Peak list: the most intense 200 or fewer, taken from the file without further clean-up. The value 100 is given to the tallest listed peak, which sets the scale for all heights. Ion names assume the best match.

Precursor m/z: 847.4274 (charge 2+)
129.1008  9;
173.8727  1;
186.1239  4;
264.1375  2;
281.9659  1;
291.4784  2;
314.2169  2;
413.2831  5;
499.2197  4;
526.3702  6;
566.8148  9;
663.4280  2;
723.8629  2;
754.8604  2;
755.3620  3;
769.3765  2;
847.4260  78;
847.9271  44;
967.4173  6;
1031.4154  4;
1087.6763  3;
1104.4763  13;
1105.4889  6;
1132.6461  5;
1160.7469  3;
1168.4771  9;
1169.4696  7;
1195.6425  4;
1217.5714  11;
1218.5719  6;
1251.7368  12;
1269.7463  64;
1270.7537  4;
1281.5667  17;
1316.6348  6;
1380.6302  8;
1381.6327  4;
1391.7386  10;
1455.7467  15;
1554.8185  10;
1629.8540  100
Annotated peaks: y4 at 499.2197, y6 +RN at 769.3765, y8 +M(+15.99)D at 1031.4154, y9 +H at 1168.4771, y10 +L at 1281.5667, y11 +V at 1380.6302, y12^2 +K at 754.8604, b2 +GK at 186.1239, b3 +K at 314.2169, b4 +V at 413.2831, b5 +L at 526.3702, b6 +H at 663.4280, b10 at 1195.6425, b12 +PY at 1455.7467, y8-CH4SO at 967.4173, y9-CH4SO at 1104.4763, y10-CH4SO at 1217.5714, y11-CH4SO at 1316.6348, b13-CH4SO at 1554.8185, p^2 at 847.4260, y12^2 M+1 at 755.3620, p^2 M+1 at 847.9271, y9-CH4SO M+1 at 1105.4889, y10-CH4SO M+1 at 1218.5719, y11 M+1 at 1381.6327
Peptide call: GKKVLHM(+15.99)DRNPYYG
Chance of being right: 99%
Elemental formula: C75H116N22O21S; Monoisotopic mass: 1692.8406 Da; Precursor mass error: -0.2 ppm; Matched intensity: 54%; Bonds covered: 8 of 13; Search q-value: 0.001; Stretches of unproven order: G1-K2, M7-D8, R9-N10, P11-Y12, Y13-G14

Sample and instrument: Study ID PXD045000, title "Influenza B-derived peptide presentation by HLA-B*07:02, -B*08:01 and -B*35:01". Sample source (organism): Homo sapiens. Sample details: strain: C1R.B*07:02; material: B-lymphoblastoid cells; genotype: transfected with HLA-B*07:02; treatment: uninfected; extract: HLA class I peptides immunopurified with W6/32 antibody; fraction: pool 3. Enzyme field: none; sample not digested. Which instrument? Q Exactive.